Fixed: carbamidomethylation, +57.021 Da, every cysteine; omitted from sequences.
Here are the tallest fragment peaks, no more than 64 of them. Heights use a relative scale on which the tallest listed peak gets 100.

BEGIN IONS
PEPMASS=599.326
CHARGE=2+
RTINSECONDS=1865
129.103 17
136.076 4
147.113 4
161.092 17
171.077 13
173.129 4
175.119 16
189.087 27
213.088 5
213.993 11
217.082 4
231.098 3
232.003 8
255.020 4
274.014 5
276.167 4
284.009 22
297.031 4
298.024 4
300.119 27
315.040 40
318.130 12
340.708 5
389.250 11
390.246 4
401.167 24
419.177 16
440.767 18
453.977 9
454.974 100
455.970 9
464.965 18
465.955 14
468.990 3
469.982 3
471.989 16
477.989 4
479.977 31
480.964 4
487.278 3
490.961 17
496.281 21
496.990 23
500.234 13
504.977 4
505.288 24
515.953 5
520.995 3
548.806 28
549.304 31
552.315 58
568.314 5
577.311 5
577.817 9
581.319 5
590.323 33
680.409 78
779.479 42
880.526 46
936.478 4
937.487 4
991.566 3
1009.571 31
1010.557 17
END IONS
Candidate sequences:
- TSETVKYLTR - very high
Mods: none
Chemical formula: C52H88N14O18
Explained intensity: 58%
Residues the ladder does not order: none
Peak assignments: 136.076 is imm. Y, 161.092 is a2, 171.077 is b2-H2O, 175.119 is y1, 189.087 is b2, 213.088 is internal ET-H2O, 217.082 is internal SE, 231.098 is internal ET, 276.167 is y2, 300.119 is b3-H2O, 318.130 is b3, 340.708 is y5^2+, 389.250 is y3, 390.246 is y6^2+, 401.167 is b4-H2O, 419.177 is b4, 440.767 is y7^2+, 496.281 is y8-H2O^2+, 500.234 is b5-H2O, 505.288 is y8^2+, 548.806 is y9^2+, 549.304 is y9^2+ iso1, 552.315 is y4, 590.323 is precursor-H2O^2+, 680.409 is y5, 779.479 is y6, 880.526 is y7, 991.566 is y8-H2O, 1009.571 is y8

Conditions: Organism: Homo sapiens. Digestion protease: trypsin. Fragment ions were generated by HCD.